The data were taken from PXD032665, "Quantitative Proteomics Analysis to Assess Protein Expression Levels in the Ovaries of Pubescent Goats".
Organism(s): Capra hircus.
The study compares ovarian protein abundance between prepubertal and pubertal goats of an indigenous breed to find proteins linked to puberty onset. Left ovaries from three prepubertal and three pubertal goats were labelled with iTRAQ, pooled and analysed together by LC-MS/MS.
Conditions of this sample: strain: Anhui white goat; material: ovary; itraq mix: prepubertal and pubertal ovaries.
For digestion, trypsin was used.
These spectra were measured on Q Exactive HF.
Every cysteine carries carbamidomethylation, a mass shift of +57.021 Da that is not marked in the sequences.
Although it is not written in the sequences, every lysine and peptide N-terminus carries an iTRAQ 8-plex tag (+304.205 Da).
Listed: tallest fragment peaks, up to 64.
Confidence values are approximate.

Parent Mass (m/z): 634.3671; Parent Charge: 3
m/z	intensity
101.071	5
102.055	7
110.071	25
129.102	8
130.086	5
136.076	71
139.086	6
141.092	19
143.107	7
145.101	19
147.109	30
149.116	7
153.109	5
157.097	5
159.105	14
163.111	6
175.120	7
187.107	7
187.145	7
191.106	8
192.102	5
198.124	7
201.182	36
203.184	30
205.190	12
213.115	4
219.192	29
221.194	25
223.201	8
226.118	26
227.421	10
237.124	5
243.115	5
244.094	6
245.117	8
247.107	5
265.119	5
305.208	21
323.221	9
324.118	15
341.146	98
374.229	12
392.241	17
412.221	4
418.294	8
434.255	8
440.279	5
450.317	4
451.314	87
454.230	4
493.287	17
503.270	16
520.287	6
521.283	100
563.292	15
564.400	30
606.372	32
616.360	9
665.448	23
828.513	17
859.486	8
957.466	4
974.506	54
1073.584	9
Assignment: SELPQDVYTIK
Estimated confidence: 99%
Alternative assignments: none found
Mods: only the fixed ones
Molecular formula: C72[13C]14H141N19[15N]2O26
Intensity explained: 59%
Bond coverage: 8 of 10
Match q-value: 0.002
Precursor neutral mass: 1900.079 Da
Residues the ladder does not order: L3-Q5
Peak labels:
451.314  y1
564.400  y2
665.448  y3
828.513  y4
392.241  b1
521.283  b2
859.486  b5
974.506  b6
1073.584  b7
503.270  b2-H2O
616.360  b3-H2O
957.466  b6-NH3
493.287  a2
606.372  a3
198.124  internal-PQ-CO
226.118  internal-PQ
237.124  internal-YT-CO
244.094  internal-QD
247.107  internal-YT-H2O
265.119  internal-YT
341.146  internal-PQD
454.230  internal-LPQD
101.071  Imm-Q
102.055  Imm-E
136.076  Imm-Y